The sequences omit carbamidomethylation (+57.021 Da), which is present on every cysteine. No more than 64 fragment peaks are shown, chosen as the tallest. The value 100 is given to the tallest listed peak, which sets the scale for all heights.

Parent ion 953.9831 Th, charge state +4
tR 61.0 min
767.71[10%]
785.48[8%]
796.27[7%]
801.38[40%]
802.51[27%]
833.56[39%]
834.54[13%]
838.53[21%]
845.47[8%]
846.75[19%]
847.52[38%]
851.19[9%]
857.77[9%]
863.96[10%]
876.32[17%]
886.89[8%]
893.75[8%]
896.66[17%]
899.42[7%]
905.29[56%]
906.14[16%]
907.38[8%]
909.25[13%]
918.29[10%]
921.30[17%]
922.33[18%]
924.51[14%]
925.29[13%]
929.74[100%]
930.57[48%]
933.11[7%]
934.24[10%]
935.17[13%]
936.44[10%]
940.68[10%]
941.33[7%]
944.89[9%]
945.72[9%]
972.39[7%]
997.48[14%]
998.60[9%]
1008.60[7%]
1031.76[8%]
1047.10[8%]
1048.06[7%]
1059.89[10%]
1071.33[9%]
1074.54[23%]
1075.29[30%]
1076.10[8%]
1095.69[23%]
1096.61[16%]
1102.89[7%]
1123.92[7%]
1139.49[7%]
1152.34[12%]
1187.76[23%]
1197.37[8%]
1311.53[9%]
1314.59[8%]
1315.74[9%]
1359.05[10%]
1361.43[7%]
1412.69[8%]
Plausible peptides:
#1 S(ph)LDGAAAAESTDRSPRPTSAPAIAQSQVTEGPGAPIKK (moderate)
#2 SLDGAAAAESTDRS(ph)PRPTSAPAIAQSQVTEGPGAPIKK (very weak)
Observed mass: 3811.903 Da
Assigned peaks under the best match: y10 (997.48) | y13 (1311.53) | y22++ (1074.54) | y24+++ (801.38) | b14 (1412.69) | b16++ (833.56) | b21++ (1059.89) | b22++ (1095.69) | b24++ (1187.76) | b27++ (1359.05) | b14-H3PO4 (1314.59) | b23-H3PO4++ (1102.89) | y9 or y18++ (896.66) | precursor-H3PO4++++ (929.74) | y10 M+1 (998.60)

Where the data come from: Sample organism: Mus musculus. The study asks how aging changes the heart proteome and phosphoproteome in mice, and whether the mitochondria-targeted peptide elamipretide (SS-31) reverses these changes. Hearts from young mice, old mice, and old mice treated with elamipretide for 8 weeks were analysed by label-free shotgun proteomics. Recorded for this sample: material: heart; extract: phosphopeptide enrichment (Fe-IMAC); method: LTQ Orbitrap Velos, CID ion trap MS/MS. Proteins were subjected to digestion with trypsin. The fragmentation method was CID. Fragment masses are of low resolution, good to about 0.5 m/z.